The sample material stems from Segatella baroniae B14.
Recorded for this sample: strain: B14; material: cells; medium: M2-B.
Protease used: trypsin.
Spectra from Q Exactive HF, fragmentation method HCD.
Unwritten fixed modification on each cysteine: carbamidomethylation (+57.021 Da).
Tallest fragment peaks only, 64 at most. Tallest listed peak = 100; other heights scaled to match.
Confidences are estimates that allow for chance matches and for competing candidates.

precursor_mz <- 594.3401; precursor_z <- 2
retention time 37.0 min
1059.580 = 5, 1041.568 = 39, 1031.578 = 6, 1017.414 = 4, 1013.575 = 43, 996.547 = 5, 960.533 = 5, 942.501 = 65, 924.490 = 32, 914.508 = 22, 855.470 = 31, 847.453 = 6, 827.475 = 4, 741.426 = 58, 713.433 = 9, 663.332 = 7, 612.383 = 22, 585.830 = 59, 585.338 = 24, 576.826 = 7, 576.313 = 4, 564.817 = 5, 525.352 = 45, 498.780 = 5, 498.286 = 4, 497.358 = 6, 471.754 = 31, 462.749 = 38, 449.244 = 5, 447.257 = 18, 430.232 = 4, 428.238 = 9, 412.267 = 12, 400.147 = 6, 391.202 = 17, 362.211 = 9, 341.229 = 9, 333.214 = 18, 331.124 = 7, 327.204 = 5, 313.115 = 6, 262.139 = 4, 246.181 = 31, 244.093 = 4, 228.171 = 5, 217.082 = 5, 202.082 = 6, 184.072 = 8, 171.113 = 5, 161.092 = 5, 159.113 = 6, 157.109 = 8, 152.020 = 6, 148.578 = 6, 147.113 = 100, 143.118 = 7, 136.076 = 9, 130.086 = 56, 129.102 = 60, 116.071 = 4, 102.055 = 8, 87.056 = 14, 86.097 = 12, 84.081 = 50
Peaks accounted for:
| m/z | ion |
|---|---|
| 147.113 | y1 +K |
| 246.181 | y2 +V |
| 333.214 | y3 +S |
| 447.257 | y4 +N |
| 663.332 | y6 +SE |
| 847.453 | y8 +AL |
| 960.533 | y9 +I |
| 1031.578 | y10 +A |
| 341.229 | b3 +RAI |
| 412.267 | b4 +A |
| 525.352 | b5 +L |
| 612.383 | b6 +S |
| 741.426 | b7 +E |
| 855.470 | b8 +N |
| 428.238 | b8++ |
| 942.501 | b9 +S |
| 471.754 | b9++ |
| 1041.568 | b10 +V |
| 129.102 | y1-H2O |
| 130.086 | y1-NH3 |
| 228.171 | y2-H2O |
| 430.232 | y4-NH3 |
| 362.211 | b7-H2O++ |
| 924.490 | b9-H2O |
| 462.749 | b9-H2O++ |
| 497.358 | a5 |
| 713.433 | a7 |
| 827.475 | a8 |
| 914.508 | a9 |
| 1013.575 | a10 |
| 585.338 | precursor-H2O++ |
| 585.830 | precursor-NH3++ |
| 184.072 | NS-H2O internal |
| 202.082 | NS internal |
| 217.082 | SE internal |
| 244.093 | EN internal |
| 313.115 | SEN-H2O internal |
| 331.124 | SEN internal |
| 84.081 | imm K-NH3 |
| 86.097 | imm L/I |
| 87.056 | imm N |
| 102.055 | imm E |
Rank 1: RAIALSENSVK (firm, 99%)
Mass error: -1.1 ppm
Explained intensity: 88%
Protein match: Cytidine/deoxycytidylate deaminase family protein (PBR_0962, D8DXB5)
Neutral mass: 1186.666 Da
Order not fixed by the main ion series: none